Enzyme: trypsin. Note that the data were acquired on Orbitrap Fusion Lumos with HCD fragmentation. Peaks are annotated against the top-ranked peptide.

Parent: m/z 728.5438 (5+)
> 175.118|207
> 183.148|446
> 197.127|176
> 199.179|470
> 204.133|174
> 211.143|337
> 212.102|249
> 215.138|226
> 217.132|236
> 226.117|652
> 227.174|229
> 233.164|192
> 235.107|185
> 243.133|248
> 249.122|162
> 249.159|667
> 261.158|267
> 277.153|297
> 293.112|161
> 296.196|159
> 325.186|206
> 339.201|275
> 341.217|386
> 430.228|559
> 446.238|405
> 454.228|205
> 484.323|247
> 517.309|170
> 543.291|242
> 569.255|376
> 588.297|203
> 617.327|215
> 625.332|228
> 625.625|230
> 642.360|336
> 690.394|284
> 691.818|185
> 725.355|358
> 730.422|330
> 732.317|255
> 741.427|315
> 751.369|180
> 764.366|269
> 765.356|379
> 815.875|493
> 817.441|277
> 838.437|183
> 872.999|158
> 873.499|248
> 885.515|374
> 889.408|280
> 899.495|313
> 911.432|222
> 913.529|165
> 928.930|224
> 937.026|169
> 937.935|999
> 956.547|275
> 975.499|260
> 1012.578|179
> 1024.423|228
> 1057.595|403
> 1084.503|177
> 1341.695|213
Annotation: y2 +GK 204.133; y4 +PE 430.228; y6 +SA 588.297; y7 +H 725.355; y8 +L 838.437; y9 +H 975.499; y12++ +DYE 691.818; y13++ +F 765.356; y14++ +T 815.875; y15++ +F 889.408; y16++ +P 937.935; y16+++ 625.625; b2 +IF 261.158; b4 +AN 446.238; b5 +P 543.291; b6 +V 642.360; b7 +V 741.427; y16-H2O++ 928.930; b6-NH3 625.332; a2 233.164; int PVV 296.196; int VPQ 325.186; int PQI 339.201; int PQID 454.228; int PQIDD 569.255; int PQIDDY 732.317
Candidates, best first:
1. IFANPVVPQIDDYYEPFTFDYEHLHSAPEGK (firm, 99%)
Theoretical neutral mass: 3637.7042 Da
Precursor mass error: -5.9 ppm
Share of listed intensity explained: 43%
Bonds covered: 16 of 30
Order not fixed by the main ion series: I1-F2, A3-N4, P8-E15, D20-E22, S26-A27, P28-E29, G30-K31